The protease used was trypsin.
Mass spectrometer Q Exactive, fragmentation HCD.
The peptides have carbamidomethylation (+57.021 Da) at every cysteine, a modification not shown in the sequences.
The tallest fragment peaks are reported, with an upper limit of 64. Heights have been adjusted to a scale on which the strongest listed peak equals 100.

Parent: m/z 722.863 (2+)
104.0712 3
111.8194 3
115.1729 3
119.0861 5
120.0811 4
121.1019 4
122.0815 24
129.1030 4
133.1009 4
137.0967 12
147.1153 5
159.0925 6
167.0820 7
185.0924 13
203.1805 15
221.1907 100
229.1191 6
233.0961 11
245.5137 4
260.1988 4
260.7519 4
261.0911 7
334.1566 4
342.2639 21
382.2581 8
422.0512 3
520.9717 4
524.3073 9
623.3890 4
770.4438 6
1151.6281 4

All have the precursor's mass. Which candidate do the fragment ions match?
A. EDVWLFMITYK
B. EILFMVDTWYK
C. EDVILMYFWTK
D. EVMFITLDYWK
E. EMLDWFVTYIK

(E)
b and y ions matched in the spectrum: 2 for A, 1 for B, 1 for C, 2 for D and 5 for E.

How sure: very strong
Assignments: 233.0961 (a2), 524.3073 (y4), 261.0911 (b2), 770.4438 (y6), 159.0925 (W immonium), 147.1153 (y1), 120.0811 (F immonium), 129.1030 (y1-H2O), 260.1988 (y2)